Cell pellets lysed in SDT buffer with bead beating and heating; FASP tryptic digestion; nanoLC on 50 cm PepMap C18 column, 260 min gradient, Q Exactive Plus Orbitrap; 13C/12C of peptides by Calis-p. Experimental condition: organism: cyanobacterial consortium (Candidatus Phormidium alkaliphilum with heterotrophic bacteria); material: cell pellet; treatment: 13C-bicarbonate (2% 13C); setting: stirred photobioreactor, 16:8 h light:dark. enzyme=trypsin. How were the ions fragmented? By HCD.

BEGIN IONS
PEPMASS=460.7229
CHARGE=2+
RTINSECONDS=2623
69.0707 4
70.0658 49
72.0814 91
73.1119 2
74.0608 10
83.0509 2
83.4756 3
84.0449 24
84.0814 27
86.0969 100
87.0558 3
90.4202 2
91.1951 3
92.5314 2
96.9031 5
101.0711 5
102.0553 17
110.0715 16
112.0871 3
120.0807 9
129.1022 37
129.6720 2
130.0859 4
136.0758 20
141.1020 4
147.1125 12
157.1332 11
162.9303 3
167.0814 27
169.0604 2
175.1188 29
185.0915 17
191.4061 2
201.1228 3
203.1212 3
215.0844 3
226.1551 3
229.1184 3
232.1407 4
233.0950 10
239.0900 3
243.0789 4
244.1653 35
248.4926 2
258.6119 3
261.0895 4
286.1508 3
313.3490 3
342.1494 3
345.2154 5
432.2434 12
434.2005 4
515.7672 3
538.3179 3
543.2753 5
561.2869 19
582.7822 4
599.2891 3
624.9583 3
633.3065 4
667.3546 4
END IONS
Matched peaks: 70.0658 (imm P), 72.0814 (imm V), 74.0608 (imm T), 84.0449 (imm E-18), 84.0814 (imm K-17), 102.0553 (a1), 129.1022 (y1-18), 130.0859 (y1-17), 147.1125 (y1), 226.1551 (y2-18), 233.0950 (a2), 243.0789 (b2-18), 244.1653 (y2), 261.0895 (b2), 342.1494 (b3-18), 345.2154 (y3), 432.2434 (y4), 543.2753 (y5-18), 561.2869 (y5)
Candidate: EMVESTPK - confident
Chemical formula: C38H65N9O15S
Calculated mass: 919.4321 Da
Share of listed intensity explained: 52%
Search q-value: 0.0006
Measured neutral mass: 919.431 Da
Residues whose order the peaks leave open: E1-M2